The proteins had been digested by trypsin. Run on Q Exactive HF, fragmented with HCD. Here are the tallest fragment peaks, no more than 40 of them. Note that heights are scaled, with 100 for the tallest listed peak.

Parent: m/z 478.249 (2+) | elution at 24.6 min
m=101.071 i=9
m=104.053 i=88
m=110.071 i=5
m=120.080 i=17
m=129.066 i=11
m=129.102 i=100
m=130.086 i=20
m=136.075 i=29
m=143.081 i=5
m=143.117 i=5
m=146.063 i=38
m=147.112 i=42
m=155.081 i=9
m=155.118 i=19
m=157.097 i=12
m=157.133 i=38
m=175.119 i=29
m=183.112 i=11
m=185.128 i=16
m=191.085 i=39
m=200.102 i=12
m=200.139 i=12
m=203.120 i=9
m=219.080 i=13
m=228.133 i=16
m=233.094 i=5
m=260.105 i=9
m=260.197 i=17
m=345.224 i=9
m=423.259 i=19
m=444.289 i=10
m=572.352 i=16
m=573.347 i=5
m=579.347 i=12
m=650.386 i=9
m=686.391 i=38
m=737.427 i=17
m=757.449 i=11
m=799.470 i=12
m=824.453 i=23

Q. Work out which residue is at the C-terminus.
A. Lysine (K).

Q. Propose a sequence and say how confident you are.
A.
  MSSAGVYLK - 99%

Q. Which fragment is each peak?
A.
129.102  y1-H2O
104.053  imm(M)
147.112  y1
191.085  a2
136.075  imm(Y)
824.453  y8
130.086  y1-NH3
423.259  y3
737.427  y7
260.197  y2
228.133  AGV internal
219.080  b2
157.097  GV internal
579.347  y5
129.066  AG internal
650.386  y6
101.071  AG-CO internal

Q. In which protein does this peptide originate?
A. 3-beta hydroxysteroid dehydrogenase/isomerase domain-containing protein (PCOR1329_LOCUS2370, A0ABN9PMH0, Prorocentrum cordatum), residues 94 to 102.